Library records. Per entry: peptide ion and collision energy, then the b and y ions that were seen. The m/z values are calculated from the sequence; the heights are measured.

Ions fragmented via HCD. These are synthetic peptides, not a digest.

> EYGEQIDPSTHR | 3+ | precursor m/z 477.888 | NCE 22
- 175.119 <4.0> [y_1+]
- 293.113 <5.0> [b_2+]
- 299.159 <100.0> [y_5++]
- 312.178 <3.0> [y_2+]
- 350.135 <2.0> [b_3+]
- 356.672 <53.0> [y_6++]
- 413.214 <43.0> [y_7++]
- 477.244 <63.0> [y_8++]
- 500.258 <9.0> [y_4+]
- 541.765 <11.0> [y_9++]
- 570.276 <94.0> [y_10++]
- 597.310 <58.0> [y_5+]
- 607.236 <7.0> [b_5+]
- 651.807 <6.0> [y_11++]
- 712.337 <20.0> [y_6+]
- 720.320 <2.0> [b_6+]
- 825.421 <5.0> [y_7+]
- 835.347 <2.0> [b_7+]

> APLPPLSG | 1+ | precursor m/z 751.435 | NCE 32
- 169.097 <4.0> [b_2+]
- 282.181 <2.0> [b_3+]
- 373.208 <10.0> [y_4+]
- 379.234 <7.0> [b_4+]
- 470.261 <100.0> [y_5+]
- 476.287 <1.0> [b_5+]
- 583.345 <2.0> [y_6+]
- 589.371 <3.0> [b_6+]
- 676.403 <2.0> [b_7+]
- 680.398 <1.0> [y_7+]

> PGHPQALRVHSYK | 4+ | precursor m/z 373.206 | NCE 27
- 146.574 <13.0> [b_3++]
- 147.113 <26.0> [y_1+]
- 155.081 <3.0> [b_2+]
- 199.108 <1.0> [y_3++]
- 259.130 <6.0> [b_5++]
- 292.140 <54.0> [b_3+]
- 310.176 <11.0> [y_2+]
- 365.205 <11.0> [b_10+++]
- 394.216 <13.0> [b_11+++]
- 395.222 <9.0> [y_6++]
- 397.208 <12.0> [y_3+]
- 400.228 <100.0> [y_10+++]
- 429.241 <4.0> [b_8++]
- 445.914 <3.0> [y_11+++]
- 448.570 <2.0> [b_12+++]
- 451.764 <10.0> [y_7++]
- 464.921 <14.0> [y_12+++]
- 478.775 <9.0> [b_9++]
- 487.283 <45.0> [y_8++]
- 517.252 <2.0> [b_5+]
- 547.304 <10.0> [b_10++]
- 551.312 <39.0> [y_9++]
- 590.820 <14.0> [b_11++]
- 599.838 <52.0> [y_10++]
- 633.336 <2.0> [y_5+]
- 902.521 <2.0> [y_7+]
- 956.542 <3.0> [b_9+]
- 973.558 <3.0> [y_8+]